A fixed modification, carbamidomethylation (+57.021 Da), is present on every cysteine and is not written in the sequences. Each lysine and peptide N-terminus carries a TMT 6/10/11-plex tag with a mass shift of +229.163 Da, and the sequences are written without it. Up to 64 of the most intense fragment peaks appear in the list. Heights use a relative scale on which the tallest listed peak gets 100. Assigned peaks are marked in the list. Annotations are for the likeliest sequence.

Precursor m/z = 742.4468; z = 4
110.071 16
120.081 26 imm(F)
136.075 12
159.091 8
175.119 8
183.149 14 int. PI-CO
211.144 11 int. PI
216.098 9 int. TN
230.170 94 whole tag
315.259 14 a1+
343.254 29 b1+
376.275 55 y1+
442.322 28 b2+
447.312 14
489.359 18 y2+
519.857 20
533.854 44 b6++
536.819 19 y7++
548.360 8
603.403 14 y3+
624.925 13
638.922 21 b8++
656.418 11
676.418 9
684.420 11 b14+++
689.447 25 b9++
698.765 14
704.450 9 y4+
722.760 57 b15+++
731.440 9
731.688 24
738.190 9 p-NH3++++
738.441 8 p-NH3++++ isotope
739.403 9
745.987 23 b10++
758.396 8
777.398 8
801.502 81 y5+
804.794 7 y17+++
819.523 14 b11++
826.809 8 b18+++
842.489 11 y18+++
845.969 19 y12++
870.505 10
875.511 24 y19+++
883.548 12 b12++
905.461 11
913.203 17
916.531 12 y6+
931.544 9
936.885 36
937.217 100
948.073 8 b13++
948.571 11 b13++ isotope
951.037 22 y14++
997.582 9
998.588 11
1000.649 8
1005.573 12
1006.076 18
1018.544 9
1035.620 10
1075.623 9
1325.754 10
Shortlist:
* LVIN(-nh3)GKPITIFQERDPTNIK | 0.70
Precursor neutral mass: 2965.758 Da

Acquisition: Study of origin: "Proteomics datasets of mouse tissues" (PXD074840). The sample comes from Mus musculus. Recorded for this sample: strain: C57BL/6N; sex: male and female mixed in TMT set. The proteins had been digested by trypsin. Which instrument and fragmentation? Orbitrap Exploris 240 and HCD.